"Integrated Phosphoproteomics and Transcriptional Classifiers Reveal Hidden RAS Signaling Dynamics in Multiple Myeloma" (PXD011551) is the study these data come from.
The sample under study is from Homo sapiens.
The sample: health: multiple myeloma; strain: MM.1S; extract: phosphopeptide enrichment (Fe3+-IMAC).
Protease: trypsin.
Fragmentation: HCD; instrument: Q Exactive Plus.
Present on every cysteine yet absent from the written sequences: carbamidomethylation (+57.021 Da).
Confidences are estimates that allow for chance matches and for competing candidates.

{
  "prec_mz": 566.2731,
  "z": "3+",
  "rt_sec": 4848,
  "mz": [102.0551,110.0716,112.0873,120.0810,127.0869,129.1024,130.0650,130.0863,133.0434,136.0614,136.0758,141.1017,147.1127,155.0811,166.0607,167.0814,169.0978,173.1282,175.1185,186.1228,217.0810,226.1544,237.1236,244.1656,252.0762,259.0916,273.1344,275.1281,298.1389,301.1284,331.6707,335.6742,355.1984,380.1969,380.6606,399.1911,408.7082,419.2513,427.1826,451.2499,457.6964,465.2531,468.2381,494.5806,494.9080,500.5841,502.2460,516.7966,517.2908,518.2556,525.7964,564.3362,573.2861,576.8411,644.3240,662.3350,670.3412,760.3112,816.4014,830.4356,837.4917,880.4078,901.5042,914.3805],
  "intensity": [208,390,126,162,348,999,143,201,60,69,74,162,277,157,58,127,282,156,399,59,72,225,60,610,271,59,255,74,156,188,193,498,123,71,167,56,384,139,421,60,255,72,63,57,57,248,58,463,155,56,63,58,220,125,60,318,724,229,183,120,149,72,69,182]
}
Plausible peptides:
* IHRAS[Phospho]DPGLPAEEPK (confidence 99%)
Modifications: phosphorylation on S5
Calculated mass: 1695.7981 Da
Share of listed intensity explained: 66%
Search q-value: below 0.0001
Organism: Homo sapiens
Observed mass: 1695.797 Da
Order not shown by the fragments: I1-D6, P7-G8
Annotation:
147.11: y1
244.17: y2
502.25: y4
573.29: y5
670.34: y6
335.67: y6 2+
760.31: b6
380.66: b6 2+
914.38: b8
457.70: b8 2+
129.10: y1-H2O
130.09: y1-NH3
226.15: y2-H2O
355.20: y3-H2O
518.26: y10-NH3 2+
662.34: b6-H3PO4
331.67: b6-H3PO4 2+
380.20: b7-H3PO4 2+
816.40: b8-H3PO4
408.71: b8-H3PO4 2+
465.25: b9-H3PO4 2+
127.09: internal PG-CO
141.10: internal PA-CO
155.08: internal PG
169.10: internal PA
259.09: internal EE
298.14: internal PAE
427.18: internal PAEE
102.06: Imm-E
110.07: Imm-H
112.09: Imm-R-NH3